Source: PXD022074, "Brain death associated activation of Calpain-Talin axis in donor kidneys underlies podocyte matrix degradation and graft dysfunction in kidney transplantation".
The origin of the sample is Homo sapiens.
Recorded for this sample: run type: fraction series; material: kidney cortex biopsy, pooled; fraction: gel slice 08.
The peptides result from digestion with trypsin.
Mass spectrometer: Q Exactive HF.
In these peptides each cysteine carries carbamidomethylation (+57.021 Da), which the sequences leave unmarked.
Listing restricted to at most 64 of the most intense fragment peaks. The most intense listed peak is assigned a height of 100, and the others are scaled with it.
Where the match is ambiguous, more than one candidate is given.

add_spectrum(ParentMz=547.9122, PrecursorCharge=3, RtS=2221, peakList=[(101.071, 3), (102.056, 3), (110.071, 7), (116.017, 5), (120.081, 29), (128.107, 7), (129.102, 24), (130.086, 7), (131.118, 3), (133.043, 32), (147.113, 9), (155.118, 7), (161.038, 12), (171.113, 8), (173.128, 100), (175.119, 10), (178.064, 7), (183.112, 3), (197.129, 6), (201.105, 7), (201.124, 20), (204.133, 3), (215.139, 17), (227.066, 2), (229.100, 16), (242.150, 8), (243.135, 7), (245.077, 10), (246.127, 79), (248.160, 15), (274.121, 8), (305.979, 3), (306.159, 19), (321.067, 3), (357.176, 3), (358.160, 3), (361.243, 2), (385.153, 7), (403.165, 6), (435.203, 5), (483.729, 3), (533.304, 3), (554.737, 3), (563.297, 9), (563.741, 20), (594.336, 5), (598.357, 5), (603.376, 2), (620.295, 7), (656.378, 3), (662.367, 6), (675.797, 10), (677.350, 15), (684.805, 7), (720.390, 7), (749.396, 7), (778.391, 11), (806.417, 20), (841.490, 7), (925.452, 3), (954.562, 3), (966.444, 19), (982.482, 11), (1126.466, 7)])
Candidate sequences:
1) CIELCCGSVKEMR	secure
PTMs: only the fixed ones | Chemical formula: C64H112N20O22S4 | Theoretical neutral mass: 1640.7143 Da | Error: +0.3 ppm | Cleavages seen: 11 of 12 | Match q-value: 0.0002 | Protein match: Sodium/potassium-transporting ATPase subunit alpha-1 (ATP1A1, P05023) | Location: 459-471 | Organism: Homo sapiens | Precursor neutral mass: 1640.715 Da
Ion assignments: immonium E at 102.06, a1 at 133.04, y1 at 175.12, a2 at 246.13, b2 at 274.12, y2 at 306.16, b3-H2O at 385.15, b3 at 403.17, y3 at 435.20, y8^2 at 483.73, y9-H2O^2 at 554.74, y4 at 563.30, y9^2 at 563.74, y10^2 at 620.30, y5 at 662.37, y11-H2O^2 at 675.80, y11^2 at 684.81, y6 at 749.40, y7 at 806.42, y8 at 966.44, y9 at 1126.47